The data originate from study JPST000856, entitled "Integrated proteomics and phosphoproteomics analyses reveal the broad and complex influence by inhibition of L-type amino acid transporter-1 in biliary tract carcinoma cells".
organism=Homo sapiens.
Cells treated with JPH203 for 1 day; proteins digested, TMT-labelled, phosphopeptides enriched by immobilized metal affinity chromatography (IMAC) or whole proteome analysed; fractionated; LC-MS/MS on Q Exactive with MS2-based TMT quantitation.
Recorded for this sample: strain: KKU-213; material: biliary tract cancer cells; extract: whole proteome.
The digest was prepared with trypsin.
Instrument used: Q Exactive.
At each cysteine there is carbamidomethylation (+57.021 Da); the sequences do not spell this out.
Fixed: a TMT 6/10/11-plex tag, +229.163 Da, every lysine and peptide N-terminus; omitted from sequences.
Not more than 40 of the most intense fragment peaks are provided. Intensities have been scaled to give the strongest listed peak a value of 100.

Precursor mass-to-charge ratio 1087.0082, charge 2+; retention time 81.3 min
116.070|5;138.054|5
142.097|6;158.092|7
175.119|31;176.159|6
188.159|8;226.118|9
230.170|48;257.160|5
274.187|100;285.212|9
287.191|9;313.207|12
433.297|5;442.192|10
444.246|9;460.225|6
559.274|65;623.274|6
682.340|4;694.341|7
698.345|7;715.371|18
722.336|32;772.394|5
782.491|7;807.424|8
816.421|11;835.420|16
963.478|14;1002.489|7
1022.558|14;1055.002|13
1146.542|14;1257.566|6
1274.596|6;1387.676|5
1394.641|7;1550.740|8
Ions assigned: 175.119 is y1 +R; 274.187 is y2 +V; 715.371 is y6; 816.421 is y7 +T; 1002.489 is y9 +GE; 1146.542 is y11 +GS; 1274.596 is y12 +Q; 1387.676 is y13 +L; 694.341 is y13^2+; 1550.740 is y14 +Y; 623.274 is b3 +M(+15.99)MD; 158.092 is y1-NH3; 257.160 is y2-NH3; 698.345 is y6-NH3; 1257.566 is y12-NH3; 444.246 is b2-CH4SO; 559.274 is b3-CH4SO; 722.336 is b4-CH4SO; 835.420 is b5-CH4SO; 963.478 is b6-CH4SO; 1394.641 is b11-CH4SO; 1055.002 is parent-CH4SO^2+; 226.118 is internal PQ; 442.192 is internal PQTD; 230.170 is tag ion
Leading candidate: M(+15.99)MDYLQGSGETPQTDVR, 60% / MM(+15.99)DYLQGSGETPQTDVR, 35%
The peaks do not settle the modification site.
Measured neutral mass: 2172.002 Da